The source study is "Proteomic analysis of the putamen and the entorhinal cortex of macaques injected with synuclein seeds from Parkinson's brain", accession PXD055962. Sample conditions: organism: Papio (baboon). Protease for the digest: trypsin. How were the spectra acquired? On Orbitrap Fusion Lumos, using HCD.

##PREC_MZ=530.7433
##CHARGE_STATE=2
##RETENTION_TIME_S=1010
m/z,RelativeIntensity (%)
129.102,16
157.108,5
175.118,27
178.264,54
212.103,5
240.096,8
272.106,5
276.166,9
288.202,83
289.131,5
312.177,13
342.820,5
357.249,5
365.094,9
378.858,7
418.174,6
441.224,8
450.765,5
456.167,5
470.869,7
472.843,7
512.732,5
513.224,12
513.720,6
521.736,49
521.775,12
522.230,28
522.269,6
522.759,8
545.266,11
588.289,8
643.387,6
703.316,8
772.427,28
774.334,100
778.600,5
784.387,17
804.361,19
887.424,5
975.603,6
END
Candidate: QQTDFEHR (secure, 99%)
PTMs: none
Precursor mass error: -1.2 ppm
Residues the ladder does not order: none
Fragment matches: 175.118 y(1) | 312.177 y(2) | 441.224 y(3) | 588.289 y(4) | 703.316 y(5) | 804.361 y(6) | 157.108 y(1)-H2O | 240.096 b(2)-NH3 | 456.167 b(4)-NH3 | 521.736 parent-H2O 2+ | 522.230 parent-NH3 2+